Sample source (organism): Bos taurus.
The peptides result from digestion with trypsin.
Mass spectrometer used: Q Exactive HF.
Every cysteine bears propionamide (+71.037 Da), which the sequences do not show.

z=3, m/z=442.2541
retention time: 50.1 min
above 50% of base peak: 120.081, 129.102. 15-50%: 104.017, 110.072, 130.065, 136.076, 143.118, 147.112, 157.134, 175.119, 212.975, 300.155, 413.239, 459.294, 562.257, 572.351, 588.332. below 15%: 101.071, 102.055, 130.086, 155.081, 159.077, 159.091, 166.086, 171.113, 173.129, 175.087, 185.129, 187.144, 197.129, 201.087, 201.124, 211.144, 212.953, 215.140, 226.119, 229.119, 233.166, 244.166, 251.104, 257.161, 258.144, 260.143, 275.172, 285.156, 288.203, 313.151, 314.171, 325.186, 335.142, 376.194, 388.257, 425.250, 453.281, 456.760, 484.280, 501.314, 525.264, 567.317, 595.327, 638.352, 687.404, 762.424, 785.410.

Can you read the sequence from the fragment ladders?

The uncharged mass of the precursor at m/z 442.2541 (3+) is 1323.740 Da.

y fragments, read from the C-terminus, starting with one water and one proton (19.018):
y1 147.112: +128.094 = K
y2 275.172: +128.060 = Q
y3 388.257: +113.085 = L/I
y4 459.294: +71.037 = A
y5 588.332: +129.038 = E
y6 687.404: +99.072 = V
Intact peptide (MH+) less the final y ion: 637.34 = a stretch that the mass alone does not identify

b ions, from the N-terminus, starting at a proton (1.007):
b2 171.113: +170.106 = a gap (could be A + V, or G + L/I, in either order)
b3 300.155: +129.042 = E
b4 413.239: +113.084 = L/I
b6 567.317: +154.078 = a gap (could be G + P, in either order)
b7 638.352: +71.035 = A

That gives <gap 170.106>EL<gap 154.078>AVEALQK; these steps do not settle the rest. Leu and Ile weigh the same, so both are written L.

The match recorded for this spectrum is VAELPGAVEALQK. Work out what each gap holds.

170.106 Da is VA, whose residues add up to 170.106.
154.078 Da is PG, whose residues add up to 154.074.
The peptide's calculated mass is 1323.740 Da.

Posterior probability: 99%
Assignments:
- 101.071: imm Q
- 102.055: imm E
- 129.102: y1-H2O
- 130.086: y1-NH3
- 143.118: a2
- 147.112: y1
- 171.113: b2
- 226.119: PGA internal
- 257.161: y2-H2O
- 258.144: y2-NH3
- 275.172: y2
- 300.155: b3
- 314.171: AEL internal
- 325.186: PGAV internal
- 388.257: y3
- 413.239: b4
- 456.760: y9 2+
- 459.294: y4
- 525.264: PGAVEA internal
- 567.317: b6
- 588.332: y5
- 638.352: b7
- 687.404: y6